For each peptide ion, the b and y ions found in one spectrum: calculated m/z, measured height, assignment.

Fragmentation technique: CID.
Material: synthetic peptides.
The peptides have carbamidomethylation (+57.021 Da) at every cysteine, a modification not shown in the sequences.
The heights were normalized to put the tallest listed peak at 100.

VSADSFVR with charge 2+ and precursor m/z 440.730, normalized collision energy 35
175.119,4 y1
187.108,28 b2
258.145,1 b3
274.187,5 y2
312.161,1 y5++
347.680,2 y6++
373.172,9 b4
391.196,4 y7++
421.256,8 y3
460.204,2 b5
508.288,16 y4
607.272,1 b6
623.315,26 y5
694.352,100 y6
706.341,3 b7
781.384,36 y7

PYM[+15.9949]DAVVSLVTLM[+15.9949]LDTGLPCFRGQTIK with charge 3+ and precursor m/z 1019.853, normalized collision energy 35
351.716,2 y6++
361.245,4 y3
408.159,24 b3
425.251,2 y7++
489.303,3 y4
505.266,8 y8++
523.186,37 b4
546.325,6 y5
553.792,20 y9++
594.223,37 b5
610.334,6 y10++
638.845,10 y11++
689.369,45 y12++
693.291,51 b6
702.426,5 y6
746.882,5 y13++
792.360,34 b7
803.424,6 y14++
849.494,6 y7
876.942,22 y15++
879.392,13 b8
984.008,23 y17++
992.476,52 b9
1090.084,29 y19++
1091.544,14 b10
1106.578,38 y9
1192.592,4 b11
1219.662,5 y10
1256.618,5 b22++
1268.187,26 y23++
1276.683,7 y11
1285.129,3 b23++
1305.676,6 b12
1377.731,11 y12
1399.682,100 b25++
1452.711,2 b13
1456.224,3 b26++
1480.750,2 y26++
1492.758,7 y13
1565.795,1 b14
1605.842,2 y14
1680.822,4 b15
1752.877,1 y15
1781.870,1 b16
1838.891,1 b17
1865.961,1 y16
1951.975,1 b18
1967.009,1 y17

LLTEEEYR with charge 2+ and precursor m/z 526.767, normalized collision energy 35
175.119,1 y1
227.175,22 b2
328.223,5 b3
338.182,9 y2
363.159,1 y5++
413.682,15 y6++
457.266,3 b4
467.225,6 y3
470.225,1 y7++
586.308,2 b5
596.267,13 y4
715.351,3 b6
725.310,13 y5
826.358,100 y6
878.414,1 b7
939.442,3 y7

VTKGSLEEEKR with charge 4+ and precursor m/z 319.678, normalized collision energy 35
152.111,1 y2++
165.113,1 b3++
175.119,1 y1
187.771,1 y4+++
193.624,1 b4++
201.123,1 b2
216.632,5 y3++
237.140,1 b5++
268.480,1 y6+++
281.153,1 y4++
293.682,1 b6++
297.491,1 y7+++
303.214,1 y2
329.218,1 b3
345.674,1 y5++
358.203,1 b7++
359.196,5 y9+++
367.864,1 b10+++
386.240,1 b4
392.879,100 y10+++
402.217,1 y6++
422.724,2 b8++
432.257,1 y3
445.733,1 y7++
473.272,1 b5
474.243,7 y8++
487.245,1 b9++
538.291,1 y9++
561.299,1 y4
586.356,1 b6
715.398,1 b7
803.426,1 y6

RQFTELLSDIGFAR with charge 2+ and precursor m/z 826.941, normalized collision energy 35
246.156,1 y2
285.167,1 b2
383.198,1 y7++
393.224,1 y3
432.235,1 b3
444.751,1 b7++
450.246,2 y4
488.267,1 b8++
496.282,1 y9++
533.283,1 b4
545.780,2 b9++
563.330,93 y5
602.322,1 b10++
611.327,1 y11++
630.833,1 b11++
662.326,9 b5
678.357,2 y6
704.367,1 b12++
739.886,2 b13++
765.389,4 y7
775.410,4 b6
878.473,3 y8
888.494,5 b7
975.526,3 b8
991.557,11 y9
1090.553,100 b9
1120.600,2 y10
1203.637,4 b10
1221.647,3 y11
1260.658,4 b11
1368.716,4 y12
1407.727,3 b12
1478.764,6 b13
1496.774,7 y13

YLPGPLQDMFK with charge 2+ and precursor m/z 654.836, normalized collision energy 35
277.155,2 b2
294.181,1 y2
374.207,1 b3
391.199,1 y6++
425.222,1 y3
431.229,1 b4
439.726,1 y7++
516.763,100 y9++
528.282,1 b5
540.249,1 y4
573.305,1 y10++
641.366,1 b6
668.307,1 y5
769.424,1 b7
781.391,1 y6
878.444,1 y7
884.451,1 b8
935.466,1 y8
1015.492,1 b9
1032.518,9 y9
1145.602,1 y10
1162.560,1 b10

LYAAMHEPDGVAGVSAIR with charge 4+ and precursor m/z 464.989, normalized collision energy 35
175.119,2 y1
180.124,1 y3++
223.640,2 y4++
273.174,1 y5++
277.155,31 b2
288.203,3 y2
301.685,5 y6++
337.203,17 y7++
344.168,2 b6++
348.192,7 b3
359.240,2 y3
386.737,4 y8++
408.689,10 b7++
415.248,3 y9++
419.229,18 b4
436.562,4 y13+++
446.272,40 y4
457.215,10 b8++
480.242,3 y14+++
503.921,12 y15+++
514.729,3 b9++
527.600,100 y16+++
543.240,14 b10++
545.341,9 y5
550.269,1 b5
581.954,15 y17+++
585.809,9 y12++
592.774,28 b11++
602.362,26 y6
628.292,7 b12++
654.339,1 y13++
656.803,11 b13++
673.399,12 y7
687.328,2 b6
706.337,3 b14++
719.859,1 y14++
749.853,1 b15++
755.378,1 y15++
772.468,1 y8
790.896,1 y16++
816.371,1 b7
829.489,1 y9
841.914,1 b17++
872.428,1 y17++
913.424,1 b8
1028.451,1 b9
1085.472,2 b10
1184.541,1 b11
1312.599,1 b13

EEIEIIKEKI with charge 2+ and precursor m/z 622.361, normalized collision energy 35
259.092,20 b2
260.197,7 y2
372.177,12 b3
372.255,12 y6++
389.239,11 y3
436.776,9 y7++
492.766,4 b8++
493.318,60 y8++
501.219,20 b4
517.334,41 y4
556.814,100 b9++
557.840,23 y9++
630.419,28 y5
727.387,14 b6
743.503,33 y6
855.482,6 b7
872.545,43 y7
984.525,18 b8
985.629,27 y8
1112.620,7 b9
1114.672,1 y9

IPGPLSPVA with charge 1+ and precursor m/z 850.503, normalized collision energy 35
268.166,2 b3
286.176,21 y3
365.218,53 b4
373.208,10 y4
478.302,21 b5
486.292,1 y5
565.334,32 b6
583.345,25 y6
640.366,58 y7
662.387,7 b7
737.419,100 y8
761.456,78 b8

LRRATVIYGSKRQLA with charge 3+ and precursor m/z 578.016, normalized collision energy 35
203.139,3 y2
213.650,10 b3++
244.153,1 y4++
249.169,9 b4++
270.192,1 b2
299.693,17 b5++
308.200,1 y5++
331.198,8 y3
349.227,22 b6++
351.716,7 y6++
380.227,18 y7++
405.769,40 b7++
426.294,11 b3
461.759,91 y8++
487.299,83 y4
487.301,83 b8++
497.331,19 b4
518.301,36 y9++
559.327,7 b10++
598.378,2 b5
615.394,28 y5
618.359,3 y11++
623.375,31 b11++
697.447,11 b6
701.425,37 b12++
702.426,31 y6
731.928,40 y13++
759.447,100 y7
765.455,10 b13++
810.531,15 b7
821.997,4 b14++
922.510,77 y8
973.594,2 b8
1030.616,2 b9
1035.595,18 y9
1134.663,11 y10
1235.711,2 y11
1245.743,1 b11
1306.748,2 y12

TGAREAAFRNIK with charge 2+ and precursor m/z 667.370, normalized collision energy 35
230.114,3 b3
260.197,5 y2
329.169,1 b7++
374.240,10 y3
386.215,15 b4
410.245,1 y7++
480.754,49 b9++
515.257,26 b5
530.341,9 y4
537.776,92 b10++
552.817,9 y9++
586.294,12 b6
588.336,13 y10++
594.318,100 b11++
616.847,4 y11++
657.331,24 b7
677.409,9 y5
748.446,15 y6
804.400,18 b8
819.484,35 y7
948.526,25 y8
960.501,13 b9
1074.544,9 b10
1104.627,1 y9
1187.628,19 b11

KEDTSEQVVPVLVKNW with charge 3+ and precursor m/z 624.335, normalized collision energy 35
187.090,1 b3++
205.097,3 y1
224.121,1 y3++
258.145,1 b2
281.129,1 b5++
319.140,5 y2
330.197,1 y5++
373.172,1 b3
409.680,2 b7++
428.258,70 y7++
447.235,15 y3
459.214,19 b8++
474.219,1 b4
477.792,6 y8++
508.748,55 b9++
527.326,1 y9++
546.303,15 y4
557.275,3 b10++
561.251,1 b5
591.356,1 y10++
606.809,6 b11++
655.877,1 y11++
659.388,12 y5
663.351,15 b12++
690.294,2 b6
699.393,2 y12++
712.885,38 b13++
758.456,5 y6
776.933,17 b14++
807.430,1 y14++
818.353,5 b7
833.954,29 b15++
855.509,100 y7
917.421,24 b8
954.577,2 y8
1016.490,42 b9
1053.646,1 y9
1113.542,1 b10
1212.611,1 b11
1325.695,1 b12
1424.763,1 b13

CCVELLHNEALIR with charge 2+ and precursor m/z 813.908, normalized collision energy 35
288.203,3 y2
321.069,8 b2
358.208,1 y6++
401.287,4 y3
420.137,11 b3
426.738,2 y7++
472.324,13 y4
483.280,1 y8++
549.180,12 b4
578.250,1 b9++
601.367,10 y5
604.343,4 y10++
613.768,1 b10++
653.878,8 y11++
662.264,10 b5
670.310,1 b11++
715.410,42 y6
733.893,6 y12++
775.348,9 b6
852.469,100 y7
912.407,16 b7
965.553,59 y8
1026.450,5 b8
1078.637,34 y9
1155.492,9 b9
1207.679,29 y10
1226.529,6 b10
1306.748,11 y11
1339.613,6 b11
1452.697,10 b12
1466.778,1 y12

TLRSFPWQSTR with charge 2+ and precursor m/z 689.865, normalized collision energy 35
215.139,4 b2
276.167,3 y2
303.174,2 b5++
339.172,1 y5++
351.700,2 b6++
363.199,8 y3
371.240,23 b3
444.740,2 b7++
458.272,12 b4
461.233,2 y7++
491.257,7 y4
504.749,1 y8++
508.769,4 b8++
552.285,4 b9++
582.799,14 y9++
602.809,2 b10++
605.341,44 b5
639.341,13 y10++
677.337,9 y5
702.393,4 b6
774.389,100 y6
888.473,24 b7
921.458,42 y7
1008.490,98 y8
1016.531,36 b8
1103.563,11 b9
1164.591,1 y9
1204.611,18 b10